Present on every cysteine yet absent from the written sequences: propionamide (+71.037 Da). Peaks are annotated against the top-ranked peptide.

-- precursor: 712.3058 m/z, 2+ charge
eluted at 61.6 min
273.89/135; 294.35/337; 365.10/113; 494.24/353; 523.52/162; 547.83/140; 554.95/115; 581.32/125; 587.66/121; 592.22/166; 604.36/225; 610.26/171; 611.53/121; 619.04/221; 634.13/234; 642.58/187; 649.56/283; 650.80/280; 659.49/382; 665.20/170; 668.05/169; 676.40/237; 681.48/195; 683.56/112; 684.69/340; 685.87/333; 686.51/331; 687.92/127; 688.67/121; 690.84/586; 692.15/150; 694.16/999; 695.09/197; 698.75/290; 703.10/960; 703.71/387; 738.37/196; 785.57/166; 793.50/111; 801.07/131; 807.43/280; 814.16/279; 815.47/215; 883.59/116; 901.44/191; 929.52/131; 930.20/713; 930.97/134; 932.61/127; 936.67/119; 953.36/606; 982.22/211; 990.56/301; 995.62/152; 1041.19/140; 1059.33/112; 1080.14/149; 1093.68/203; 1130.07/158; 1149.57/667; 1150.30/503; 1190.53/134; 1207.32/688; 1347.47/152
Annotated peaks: 294.35 (y2), 365.10 (y3), 686.51 (y6), 815.47 (y7), 930.20 (y8), 1207.32 (y10), 604.36 (y10 2+), 494.24 (b4), 738.37 (b6), 901.44 (b7), 1059.33 (b9), 1190.53 (y10-NH3), 592.22 (b5-NH3), 1041.19 (b9-H2O), 703.10 (prec-H2O 2+)
Best match: SENYDEYSAAFK (confidence 0.99)
Modified residues: none; Molecular formula: C63H86N14O24; Precursor mass error: +2.2 ppm; Bond coverage: 7 of 11; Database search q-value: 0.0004; Source protein: ABC transporter substrate-binding protein (CPZ25_014725, A0A4P9CAC2); Organism: Eubacterium maltosivorans; Measured neutral mass: 1422.597 Da

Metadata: Organism of origin: Eubacterium maltosivorans. Conditions of this sample: material: cells; time: late exponential phase. The digestion used trypsin. Note that the data were acquired on LTQ Orbitrap with CID fragmentation. Low-resolution MS/MS; allow 0.5 m/z on fragment masses.